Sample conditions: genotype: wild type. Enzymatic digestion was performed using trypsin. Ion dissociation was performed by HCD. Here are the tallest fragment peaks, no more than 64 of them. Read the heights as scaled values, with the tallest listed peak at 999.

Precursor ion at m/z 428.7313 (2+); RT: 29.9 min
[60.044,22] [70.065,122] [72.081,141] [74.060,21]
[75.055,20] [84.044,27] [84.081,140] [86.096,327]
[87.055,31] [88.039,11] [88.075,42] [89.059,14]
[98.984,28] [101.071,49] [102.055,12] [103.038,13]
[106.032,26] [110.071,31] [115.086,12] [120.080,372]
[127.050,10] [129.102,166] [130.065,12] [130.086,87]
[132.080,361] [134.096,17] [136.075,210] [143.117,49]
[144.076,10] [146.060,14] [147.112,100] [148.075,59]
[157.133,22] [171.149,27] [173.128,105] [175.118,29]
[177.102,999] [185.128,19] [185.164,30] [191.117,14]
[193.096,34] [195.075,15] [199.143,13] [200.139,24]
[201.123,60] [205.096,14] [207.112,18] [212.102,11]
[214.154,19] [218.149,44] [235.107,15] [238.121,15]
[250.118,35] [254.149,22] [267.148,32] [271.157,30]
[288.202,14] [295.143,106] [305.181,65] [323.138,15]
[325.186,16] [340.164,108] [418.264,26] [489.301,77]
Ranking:
  [+57.0215]-FYALSAK	75%
  none of these	25%
Neutral mass: 855.448 Da
Annotation: 147.112 [y1], 218.149 [y2], 305.181 [y3], 418.264 [y4], 489.301 [y5], 205.096 [b1], 129.102 [y1-H2O], 130.086 [y1-NH3], 200.139 [y2-H2O], 201.123 [y2-NH3], 177.102 [a1], 340.164 [a2], 157.133 [int AL-CO], 185.128 [int AL], 207.112 [int YA-CO], 235.107 [int YA], 60.044 [immonium S], 84.081 [immonium K-NH3], 86.096 [immonium L/I], 120.080 [immonium F], 136.075 [immonium Y]